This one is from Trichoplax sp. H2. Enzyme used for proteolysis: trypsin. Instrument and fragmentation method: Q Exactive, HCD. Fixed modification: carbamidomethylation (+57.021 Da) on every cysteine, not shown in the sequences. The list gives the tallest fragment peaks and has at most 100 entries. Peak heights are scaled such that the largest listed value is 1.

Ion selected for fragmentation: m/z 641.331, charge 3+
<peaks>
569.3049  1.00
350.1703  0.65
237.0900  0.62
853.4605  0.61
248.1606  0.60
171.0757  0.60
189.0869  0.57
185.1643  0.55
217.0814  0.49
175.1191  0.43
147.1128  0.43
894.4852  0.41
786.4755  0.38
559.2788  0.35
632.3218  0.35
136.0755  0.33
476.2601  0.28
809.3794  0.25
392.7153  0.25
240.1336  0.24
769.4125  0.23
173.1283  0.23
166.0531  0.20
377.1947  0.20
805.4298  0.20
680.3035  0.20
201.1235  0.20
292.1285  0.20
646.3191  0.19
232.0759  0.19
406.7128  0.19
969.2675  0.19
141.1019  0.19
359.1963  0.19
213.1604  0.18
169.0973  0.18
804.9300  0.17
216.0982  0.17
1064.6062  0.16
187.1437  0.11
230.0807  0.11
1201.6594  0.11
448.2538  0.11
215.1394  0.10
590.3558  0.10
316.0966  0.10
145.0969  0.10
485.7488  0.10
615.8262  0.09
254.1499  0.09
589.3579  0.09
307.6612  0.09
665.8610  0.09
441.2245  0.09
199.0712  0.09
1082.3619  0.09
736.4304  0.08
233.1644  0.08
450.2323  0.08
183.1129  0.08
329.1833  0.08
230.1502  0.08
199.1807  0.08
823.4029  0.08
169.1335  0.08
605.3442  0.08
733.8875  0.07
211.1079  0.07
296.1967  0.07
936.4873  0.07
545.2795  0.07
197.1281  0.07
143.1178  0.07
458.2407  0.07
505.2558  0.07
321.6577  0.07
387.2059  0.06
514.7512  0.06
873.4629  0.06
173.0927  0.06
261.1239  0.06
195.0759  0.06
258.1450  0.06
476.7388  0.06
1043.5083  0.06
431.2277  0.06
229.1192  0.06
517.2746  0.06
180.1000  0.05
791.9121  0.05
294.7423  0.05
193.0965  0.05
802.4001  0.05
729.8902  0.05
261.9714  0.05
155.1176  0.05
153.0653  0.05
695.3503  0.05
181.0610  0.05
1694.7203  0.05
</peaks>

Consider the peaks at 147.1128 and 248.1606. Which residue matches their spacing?
Peak-to-peak difference 101.0478; matches threonine (T), residue mass 101.0477.

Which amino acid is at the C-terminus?
K = lysine.

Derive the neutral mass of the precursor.
Applying (m/z − 1.00728) × 3 yields 1920.971 Da.

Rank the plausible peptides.
TDPAAHQHGISAFIVETK [confident, 99%]

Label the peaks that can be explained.
569.3049 y(16)^3, 853.4605 y(16)^2, 248.1606 y(2), 189.0869 a(2), 217.0814 b(2), 147.1128 y(1), 894.4852 y(8), 240.1336 internal PAA, 769.4125 y(14)^2, 377.1947 internal PAAH, 805.4298 y(15)^2 isotope, 359.1963 y(3)-H2O, 804.9300 y(15)^2, 1064.6062 y(10), 1201.6594 y(11), 589.3579 y(5), 199.0712 b(2)-H2O, 736.4304 y(6), 329.1833 internal GISA, 230.1502 y(2)-H2O, 733.8875 y(13)^2, 505.2558 internal PAAHQ, 514.7512 b(10)^2, 258.1450 internal GIS, 180.1000 y(3)-H2O^2